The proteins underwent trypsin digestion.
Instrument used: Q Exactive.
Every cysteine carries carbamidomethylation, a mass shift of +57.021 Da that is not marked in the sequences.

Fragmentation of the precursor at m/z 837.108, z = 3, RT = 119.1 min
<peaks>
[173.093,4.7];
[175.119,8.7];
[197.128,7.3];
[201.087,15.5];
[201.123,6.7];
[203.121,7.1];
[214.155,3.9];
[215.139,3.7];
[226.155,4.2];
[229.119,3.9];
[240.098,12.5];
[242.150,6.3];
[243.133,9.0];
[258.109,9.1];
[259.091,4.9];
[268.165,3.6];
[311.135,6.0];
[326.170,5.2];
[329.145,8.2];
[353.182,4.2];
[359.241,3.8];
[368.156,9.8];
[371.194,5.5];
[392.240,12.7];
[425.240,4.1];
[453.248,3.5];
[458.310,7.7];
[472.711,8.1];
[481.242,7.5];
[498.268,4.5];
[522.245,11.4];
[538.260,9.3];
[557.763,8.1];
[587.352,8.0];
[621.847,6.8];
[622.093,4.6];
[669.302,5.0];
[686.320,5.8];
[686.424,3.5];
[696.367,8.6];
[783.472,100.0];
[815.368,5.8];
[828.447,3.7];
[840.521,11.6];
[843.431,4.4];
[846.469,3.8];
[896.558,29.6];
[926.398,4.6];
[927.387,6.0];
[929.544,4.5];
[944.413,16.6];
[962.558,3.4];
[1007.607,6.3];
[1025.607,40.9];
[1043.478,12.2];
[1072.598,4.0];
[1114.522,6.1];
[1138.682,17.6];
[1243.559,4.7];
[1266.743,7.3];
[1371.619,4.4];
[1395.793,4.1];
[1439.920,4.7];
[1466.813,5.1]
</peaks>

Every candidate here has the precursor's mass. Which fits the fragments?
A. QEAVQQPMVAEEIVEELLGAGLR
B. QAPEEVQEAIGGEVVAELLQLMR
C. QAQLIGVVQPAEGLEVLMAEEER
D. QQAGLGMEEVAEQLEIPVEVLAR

Final answer: D, QQAGLGMEEVAEQLEIPVEVLAR. Matched b and y fragment ions: 3 for A, 2 for B, 1 for C and 20 for D.

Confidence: 0.90
Identified fragments: 175.119 y1+, 359.241 y3+, 458.310 y4+, 587.352 y5+, 686.424 y6+, 783.472 y7+, 392.240 y7++, 896.558 y8+, 1025.607 y9+, 1138.682 y10+, 1266.743 y11+, 1395.793 y12+, 1466.813 y13+, 498.268 b5+, 815.368 b8+, 944.413 b9+, 1043.478 b10+, 1114.522 b11+, 1243.559 b12+, 1371.619 b13+, 240.098 b2-NH3+, 311.135 b3-NH3+, 368.156 b4-NH3+, 481.242 b5-NH3+, 538.260 b6-NH3+, 669.302 b7-NH3+, 926.398 b9-H2O+, 927.387 b9-NH3+, 173.093 int AE-CO, 197.128 int PV, 201.087 int AE, 201.123 int EV-CO, 214.155 int QL-CO, 215.139 int LE-CO, 229.119 int EV, 242.150 int QL, 243.133 int LE, 258.109 int EQ, 259.091 int EE, 326.170 int PVE, 329.145 int AEQ, 353.182 int EQL-H2O, 371.194 int EQL, 425.240 int PVEV